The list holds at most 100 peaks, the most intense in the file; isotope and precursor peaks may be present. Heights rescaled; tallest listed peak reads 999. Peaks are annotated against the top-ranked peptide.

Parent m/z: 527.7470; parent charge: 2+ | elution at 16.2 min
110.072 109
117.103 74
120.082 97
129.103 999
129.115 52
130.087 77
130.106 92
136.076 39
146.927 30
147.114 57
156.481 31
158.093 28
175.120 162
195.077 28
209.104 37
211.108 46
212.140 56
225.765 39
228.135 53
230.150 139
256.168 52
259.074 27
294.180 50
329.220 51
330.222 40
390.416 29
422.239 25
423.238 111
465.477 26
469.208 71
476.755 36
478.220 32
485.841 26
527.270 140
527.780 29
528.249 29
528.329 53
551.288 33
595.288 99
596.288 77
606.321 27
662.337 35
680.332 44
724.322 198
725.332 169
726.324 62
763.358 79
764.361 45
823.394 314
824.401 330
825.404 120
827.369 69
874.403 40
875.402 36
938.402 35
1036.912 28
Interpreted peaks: y1+ +K at 147.11; y2+ +F at 294.18; y3+ +Q at 422.24; y4+ +E at 551.29; y5+ +E at 680.33; y6+ +M[Oxidation] at 827.37; y7++ +Q at 478.22; b2+ +VQ at 228.14; y1-H2O+ at 129.10; y1-NH3+ at 130.09; y7-NH3+ at 938.40; y7-H2O++ at 469.21; b2-NH3+ at 211.11; immonium F at 120.08; y1-H2O+ isotope at 130.11
Best candidate: VQM[Oxidation]EEQFK, 0.99
Formula: C45H71N11O16S
Monoisotopic mass: 1053.4801 Da
Intensity explained: 36%
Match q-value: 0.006
Precursor neutral mass: 1053.479 Da

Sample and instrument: Proteolysis was carried out with trypsin. Frag. method: HCD.